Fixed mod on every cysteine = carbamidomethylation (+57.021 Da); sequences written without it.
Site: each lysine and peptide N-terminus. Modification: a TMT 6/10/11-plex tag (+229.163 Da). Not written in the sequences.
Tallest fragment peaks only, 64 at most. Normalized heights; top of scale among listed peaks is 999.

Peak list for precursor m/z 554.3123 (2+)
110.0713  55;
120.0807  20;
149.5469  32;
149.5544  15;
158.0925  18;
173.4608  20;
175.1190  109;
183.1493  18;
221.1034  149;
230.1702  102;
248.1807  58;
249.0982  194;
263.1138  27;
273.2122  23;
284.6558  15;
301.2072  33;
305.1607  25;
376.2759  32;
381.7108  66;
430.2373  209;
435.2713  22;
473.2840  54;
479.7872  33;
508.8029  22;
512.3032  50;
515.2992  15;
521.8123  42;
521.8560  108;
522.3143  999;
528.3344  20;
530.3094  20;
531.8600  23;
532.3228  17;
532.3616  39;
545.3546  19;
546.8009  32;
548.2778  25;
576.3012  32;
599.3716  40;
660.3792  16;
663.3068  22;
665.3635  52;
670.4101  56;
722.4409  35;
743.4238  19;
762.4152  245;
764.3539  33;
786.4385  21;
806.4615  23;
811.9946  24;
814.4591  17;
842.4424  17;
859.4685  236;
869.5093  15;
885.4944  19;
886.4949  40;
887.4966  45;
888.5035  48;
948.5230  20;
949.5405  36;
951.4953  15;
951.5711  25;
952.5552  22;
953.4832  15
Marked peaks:
| m/z | ion |
|---|---|
| 175.1190 | y1 |
| 435.2713 | y3 |
| 532.3228 | y4 |
| 660.3792 | y5 |
| 301.2072 | b1 |
| 576.3012 | b3 |
| 786.4385 | b5 |
| 158.0925 | y1-NH3 |
| 305.1607 | y2-NH3 |
| 515.2992 | y4-NH3 |
| 743.4238 | y6-CH4SO |
| 512.3032 | b3-CH4SO |
| 722.4409 | b5-CH4SO |
| 869.5093 | b6-CH4SO |
| 273.2122 | a1 |
| 522.3143 | precursor-CH4SO++ |
| 120.0807 | imm F |
| 230.1702 | whole tag |
Interpretation: AM(ox)QPLFR
Confidence in the match: very likely
Other candidates: n/a
Modifications: oxidation on M2
Elemental formula: C47[13C]4H83N12[15N]O12S
Precursor mass error: -0.8 ppm
Share of listed intensity explained: 40%
Source protein: Thioredoxin domain-containing protein 3 (NME8, Q8N427)
Residues: 44-50
Organism: Homo sapiens
Neutral mass: 1106.610 Da
Residues the ladder does not order: none

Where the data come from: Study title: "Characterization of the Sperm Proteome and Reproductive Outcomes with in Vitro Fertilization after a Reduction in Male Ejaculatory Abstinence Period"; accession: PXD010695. Sample source (organism): Homo sapiens. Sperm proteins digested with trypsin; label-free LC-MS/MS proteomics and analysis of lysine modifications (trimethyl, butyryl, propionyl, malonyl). Experimental condition: material: sperm from semen; clinical group: normal. Digestion protease: trypsin. Mass spectrometer Orbitrap Fusion, fragmentation HCD.